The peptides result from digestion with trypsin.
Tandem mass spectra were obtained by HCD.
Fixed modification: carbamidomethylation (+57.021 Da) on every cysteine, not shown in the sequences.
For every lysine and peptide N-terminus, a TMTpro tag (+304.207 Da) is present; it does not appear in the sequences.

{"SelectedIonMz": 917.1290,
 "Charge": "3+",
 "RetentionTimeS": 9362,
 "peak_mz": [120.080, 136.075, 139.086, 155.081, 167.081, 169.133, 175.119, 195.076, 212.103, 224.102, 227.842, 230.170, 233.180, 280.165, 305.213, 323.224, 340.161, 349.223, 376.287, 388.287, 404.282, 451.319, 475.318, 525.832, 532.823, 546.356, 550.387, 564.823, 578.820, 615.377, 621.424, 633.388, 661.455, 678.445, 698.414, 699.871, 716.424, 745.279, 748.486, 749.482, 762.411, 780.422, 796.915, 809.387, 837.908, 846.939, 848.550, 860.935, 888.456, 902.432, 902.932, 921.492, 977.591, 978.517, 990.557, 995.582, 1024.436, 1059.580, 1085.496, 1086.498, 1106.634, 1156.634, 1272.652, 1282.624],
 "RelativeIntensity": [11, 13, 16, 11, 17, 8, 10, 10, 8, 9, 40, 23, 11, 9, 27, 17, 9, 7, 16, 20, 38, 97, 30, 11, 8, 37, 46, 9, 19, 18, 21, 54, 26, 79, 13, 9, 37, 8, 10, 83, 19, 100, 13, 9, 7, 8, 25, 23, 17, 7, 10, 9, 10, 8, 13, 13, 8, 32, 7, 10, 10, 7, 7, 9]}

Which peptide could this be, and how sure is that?
VAASM[+15.9949]PLS[+79.9663]PGGQM[+15.9949]EEVAGAVK
Match confidence: firm, 99%

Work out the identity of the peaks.
155.081 is internal PG, 212.103 is internal PGG, 305.213 is whole tag, 340.161 is internal PGGQ, 376.287 is a(1), 404.282 is b(1), 451.319 is y(1), 475.318 is b(2), 546.356 is b(3), 550.387 is y(2), 615.377 is b(4)-H2O, 621.424 is y(3), 633.388 is b(4), 678.445 is y(4), 716.424 is b(5)-CH4SO, 749.482 is y(5), 762.411 is b(5)-H2O, 780.422 is b(5), 796.915 is y(13)^2+, 848.550 is y(6), 977.591 is y(7), 990.557 is b(7), 1059.580 is b(8)-H3PO4, 1106.634 is y(8), 1156.634 is b(9)-H3PO4

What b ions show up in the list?
b1, b2, b3, b4, b5 and b7.

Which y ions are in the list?
y1, y2, y3, y4, y5, y6, y7, y8 and y13.

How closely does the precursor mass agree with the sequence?
From the calculated m/z, 917.1314, an error of -2.6 ppm follows.